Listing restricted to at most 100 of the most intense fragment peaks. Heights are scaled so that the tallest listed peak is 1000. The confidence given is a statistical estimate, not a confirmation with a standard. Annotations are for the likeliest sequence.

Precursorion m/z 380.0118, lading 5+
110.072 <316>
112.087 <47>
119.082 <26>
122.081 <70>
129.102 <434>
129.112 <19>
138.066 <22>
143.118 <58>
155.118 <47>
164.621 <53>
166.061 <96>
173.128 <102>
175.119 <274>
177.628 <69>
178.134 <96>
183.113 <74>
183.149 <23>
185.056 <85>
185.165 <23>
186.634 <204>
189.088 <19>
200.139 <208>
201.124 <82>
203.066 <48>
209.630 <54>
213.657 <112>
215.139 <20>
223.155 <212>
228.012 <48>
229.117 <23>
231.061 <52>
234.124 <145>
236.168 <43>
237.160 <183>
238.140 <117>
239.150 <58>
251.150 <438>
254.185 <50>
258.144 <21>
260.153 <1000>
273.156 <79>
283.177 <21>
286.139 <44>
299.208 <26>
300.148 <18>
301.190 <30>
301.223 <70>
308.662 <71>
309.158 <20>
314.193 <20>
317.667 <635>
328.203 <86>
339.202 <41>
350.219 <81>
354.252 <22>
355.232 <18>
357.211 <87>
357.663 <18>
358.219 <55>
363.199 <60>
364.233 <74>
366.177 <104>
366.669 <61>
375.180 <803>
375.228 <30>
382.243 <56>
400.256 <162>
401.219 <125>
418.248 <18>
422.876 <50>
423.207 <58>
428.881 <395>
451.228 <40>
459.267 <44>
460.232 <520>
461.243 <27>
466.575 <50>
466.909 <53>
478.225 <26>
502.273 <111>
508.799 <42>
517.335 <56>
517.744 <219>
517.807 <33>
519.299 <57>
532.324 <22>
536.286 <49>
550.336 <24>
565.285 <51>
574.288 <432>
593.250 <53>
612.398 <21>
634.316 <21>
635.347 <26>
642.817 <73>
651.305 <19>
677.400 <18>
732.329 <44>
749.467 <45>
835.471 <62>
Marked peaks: 110.072 -> imm H; 112.087 -> imm R-17; 129.112 -> imm R; 173.128 -> int(TV-28); 175.119 -> y1; 183.113 -> b2-17; 189.088 -> int(TS); 200.139 -> b2; 201.124 -> int(TV); 203.066 -> int(DD-28); 209.630 -> y3^2; 229.117 -> int(ID); 231.061 -> int(DD); 251.150 -> y4-18^2; 260.153 -> y4^2; 283.177 -> b3-18; 286.139 -> int(IDG); 301.190 -> b3; 308.662 -> y5-18^2; 314.193 -> y2-17; 317.667 -> y5^2; 350.219 -> int(VLH); 364.233 -> int(LHI); 366.177 -> y6-18^2; 366.669 -> y6-17^2; 375.180 -> y6^2; 382.243 -> b4-18; 400.256 -> b4; 418.248 -> y3; 423.207 -> y7-17^2; 428.881 -> y11^3; 451.228 -> y8-18^2; 460.232 -> y8^2; 466.575 -> y12^3; 466.909 -> y12^3+i; 502.273 -> y4-17; 508.799 -> b10-18^2; 517.744 -> y9^2; 517.807 -> b10^2; 519.299 -> y4; 565.285 -> y10-18^2; 574.288 -> y10^2; 642.817 -> y11^2; 732.329 -> y6-17; 749.467 -> b7
Candidate peptides:
  AKTVVLHIDGLDDTSRR - 0.99
PTMs: none | Calculated mass: 1895.0225 Da | Explained intensity: 67% | Source protein: Armadillo repeat-containing protein 1 (ARMC1, Q9NVT9) | Position in protein: 142-158 | Measured neutral mass: 1895.023 Da | Residues the ladder does not order: A1-K2, S15-R16

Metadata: Sample source (organism): Homo sapiens. enzyme=trypsin. Frag. method: HCD.